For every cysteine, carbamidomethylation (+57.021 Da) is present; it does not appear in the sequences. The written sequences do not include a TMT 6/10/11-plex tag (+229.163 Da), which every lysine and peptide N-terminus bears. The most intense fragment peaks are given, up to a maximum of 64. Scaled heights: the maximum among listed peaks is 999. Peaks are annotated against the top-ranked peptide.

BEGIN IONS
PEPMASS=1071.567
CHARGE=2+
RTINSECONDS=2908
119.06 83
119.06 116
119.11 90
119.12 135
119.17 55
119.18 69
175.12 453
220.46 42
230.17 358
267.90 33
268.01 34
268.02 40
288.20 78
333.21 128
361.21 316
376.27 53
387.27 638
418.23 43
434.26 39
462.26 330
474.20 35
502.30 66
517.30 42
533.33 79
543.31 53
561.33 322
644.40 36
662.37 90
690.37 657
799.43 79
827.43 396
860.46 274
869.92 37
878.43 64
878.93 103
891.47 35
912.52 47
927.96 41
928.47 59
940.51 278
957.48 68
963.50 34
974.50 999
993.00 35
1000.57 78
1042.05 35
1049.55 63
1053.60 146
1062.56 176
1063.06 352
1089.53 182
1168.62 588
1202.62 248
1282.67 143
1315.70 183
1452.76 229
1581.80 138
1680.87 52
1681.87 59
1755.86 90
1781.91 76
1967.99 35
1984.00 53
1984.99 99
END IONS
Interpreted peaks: 175.12 [y1], 288.20 [y2], 387.27 [y3], 502.30 [y4], 860.46 [y7], 974.50 [y8], 1089.53 [y9], 1202.62 [y10], 1315.70 [y11], 1452.76 [y12], 1581.80 [y13], 1680.87 [y14], 1781.91 [y15], 891.47 [y15(2+)], 361.21 [b1], 462.26 [b2], 561.33 [b3], 690.37 [b4], 827.43 [b5], 940.51 [b6], 1053.60 [b7], 1168.62 [b8], 1282.67 [b9], 1755.86 [b13], 878.43 [b13(2+)], 927.96 [b14(2+)], 957.48 [y8-NH3], 543.31 [b3-H2O], 869.92 [b13-NH3(2+)], 333.21 [a1], 434.26 [a2], 533.33 [a3], 662.37 [a4], 799.43 [a5], 912.52 [a6], 1062.56 [precursor-H2O(2+)], 1063.06 [precursor-NH3(2+)], 474.20 [int. PNFD], 230.17 [cleaved tag], 878.93 [b13(2+) iso1], 928.47 [b14(2+) iso1], 1681.87 [y14 iso1]
Suggested sequence: MTVEHLLDNPNFDVIR
Chance of being right: 0.99
Other possibilities: none
Modified residues: only the fixed ones
Chemical formula: C92[13C]4H153N24[15N]O28S
Calculated mass: 2141.1142 Da
Explained intensity: 87%
Backbone bonds with an ion: 13 of 15
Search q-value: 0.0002
Protein match: UDP-glucuronate decarboxylase (DQK91_06120, A0A6P1ZI53)
Residues whose order the peaks leave open: P10-F12

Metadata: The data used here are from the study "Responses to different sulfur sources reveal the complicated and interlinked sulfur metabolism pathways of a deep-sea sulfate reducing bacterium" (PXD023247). Organism of origin: Oceanidesulfovibrio marinus. Sample details: run type: fraction series; strain: CS1; material: cells. Enzyme used for proteolysis: trypsin. MS instrument: Q Exactive Plus | fragmentation: HCD.